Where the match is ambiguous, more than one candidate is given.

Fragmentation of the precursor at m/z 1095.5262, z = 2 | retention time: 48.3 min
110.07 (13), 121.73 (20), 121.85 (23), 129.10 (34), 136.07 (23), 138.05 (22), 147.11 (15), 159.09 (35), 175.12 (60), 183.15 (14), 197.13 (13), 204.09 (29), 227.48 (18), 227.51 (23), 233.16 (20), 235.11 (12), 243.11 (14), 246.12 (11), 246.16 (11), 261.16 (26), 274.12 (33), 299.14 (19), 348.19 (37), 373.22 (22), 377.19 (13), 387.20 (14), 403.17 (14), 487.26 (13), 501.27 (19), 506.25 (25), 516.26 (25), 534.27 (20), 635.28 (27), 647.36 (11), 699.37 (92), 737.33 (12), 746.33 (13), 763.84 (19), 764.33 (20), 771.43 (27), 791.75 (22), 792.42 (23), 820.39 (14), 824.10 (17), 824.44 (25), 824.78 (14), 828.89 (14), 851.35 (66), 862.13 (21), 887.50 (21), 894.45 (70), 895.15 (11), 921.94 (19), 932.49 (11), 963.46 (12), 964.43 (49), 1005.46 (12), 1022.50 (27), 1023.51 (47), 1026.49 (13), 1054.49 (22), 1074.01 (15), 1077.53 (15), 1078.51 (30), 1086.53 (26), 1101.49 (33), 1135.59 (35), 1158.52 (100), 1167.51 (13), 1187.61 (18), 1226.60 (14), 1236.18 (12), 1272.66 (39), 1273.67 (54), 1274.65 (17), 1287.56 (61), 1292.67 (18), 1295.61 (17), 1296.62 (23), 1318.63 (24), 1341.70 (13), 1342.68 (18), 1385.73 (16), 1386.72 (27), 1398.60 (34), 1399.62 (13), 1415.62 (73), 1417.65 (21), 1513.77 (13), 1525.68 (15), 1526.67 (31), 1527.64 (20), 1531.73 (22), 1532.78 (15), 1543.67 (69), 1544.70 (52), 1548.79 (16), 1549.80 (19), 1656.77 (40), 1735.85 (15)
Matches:
- IFSWLQQEGHLSEEEMAR 90%
Molecular formula: C96H144N26O31S
Calculated mass: 2189.0212 Da
Explained intensity: 39%
From protein: Trifunctional purine biosynthetic protein adenosine-3 (GART, Q59A32)
Position in protein: 712-729
Protein's organism: Bos taurus
Explained peaks:
* 175.12 = y1
* 246.16 = y2
* 377.19 = y3
* 635.28 = y5
* 764.33 = y6
* 851.35 = y7
* 964.43 = y8
* 1101.49 = y9
* 1158.52 = y10
* 1287.56 = y11
* 1415.62 = y12
* 1543.67 = y13
* 1656.77 = y14
* 828.89 = y14 2+
* 921.94 = y15 2+
* 261.16 = b2
* 348.19 = b3
* 534.27 = b4
* 647.36 = b5
* 1226.60 = b10
* 746.33 = y6-H2O
* 1398.60 = y12-NH3
* 1525.68 = y13-H2O
* 1526.67 = y13-NH3
* 763.84 = y13-NH3 2+
* 516.26 = b4-H2O
* 233.16 = a2
* 1086.53 = precursor-H2O 2+
* 110.07 = H immonium
* 159.09 = W immonium

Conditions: The sample was taken from Bos taurus. The sample: strain: Holstein; material: rumen epithelium. The protease here was trypsin. Instrument and fragmentation method: Q Exactive HF, HCD.